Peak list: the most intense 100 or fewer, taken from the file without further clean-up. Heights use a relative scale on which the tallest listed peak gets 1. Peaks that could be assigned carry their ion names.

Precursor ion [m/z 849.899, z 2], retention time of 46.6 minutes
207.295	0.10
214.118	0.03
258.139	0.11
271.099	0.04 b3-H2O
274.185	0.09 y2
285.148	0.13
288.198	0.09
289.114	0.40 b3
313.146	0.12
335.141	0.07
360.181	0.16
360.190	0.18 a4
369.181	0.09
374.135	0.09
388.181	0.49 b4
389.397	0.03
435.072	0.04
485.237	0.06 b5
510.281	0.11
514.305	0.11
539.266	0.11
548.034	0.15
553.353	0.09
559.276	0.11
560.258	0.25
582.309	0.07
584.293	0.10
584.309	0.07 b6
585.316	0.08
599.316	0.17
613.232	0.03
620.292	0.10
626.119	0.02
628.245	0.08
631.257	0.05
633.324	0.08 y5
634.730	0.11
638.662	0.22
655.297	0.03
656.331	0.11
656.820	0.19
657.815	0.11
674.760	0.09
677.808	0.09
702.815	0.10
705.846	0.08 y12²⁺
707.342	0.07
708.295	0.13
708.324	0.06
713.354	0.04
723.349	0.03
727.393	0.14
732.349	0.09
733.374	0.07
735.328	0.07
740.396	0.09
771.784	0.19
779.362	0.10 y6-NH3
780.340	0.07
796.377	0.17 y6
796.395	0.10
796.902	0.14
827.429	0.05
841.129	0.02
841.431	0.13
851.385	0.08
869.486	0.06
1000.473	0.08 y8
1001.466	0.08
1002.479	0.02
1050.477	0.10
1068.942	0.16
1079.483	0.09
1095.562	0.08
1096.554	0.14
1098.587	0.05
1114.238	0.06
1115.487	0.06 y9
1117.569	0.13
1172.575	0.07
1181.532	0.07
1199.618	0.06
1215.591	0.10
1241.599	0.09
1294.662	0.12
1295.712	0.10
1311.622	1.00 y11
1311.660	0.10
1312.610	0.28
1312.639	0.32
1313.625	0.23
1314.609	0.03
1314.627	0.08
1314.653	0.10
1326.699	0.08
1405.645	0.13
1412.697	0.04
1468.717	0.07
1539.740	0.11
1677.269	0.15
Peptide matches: {"[Carbamidomethyl]-SSGVPVDGFYTEEVR": "more likely than not, 75%", "none of these": "less likely, 25%"}

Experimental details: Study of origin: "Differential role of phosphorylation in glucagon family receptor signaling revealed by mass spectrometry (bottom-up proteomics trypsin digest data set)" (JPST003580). Sample species: Homo sapiens. Enzyme used for proteolysis: trypsin.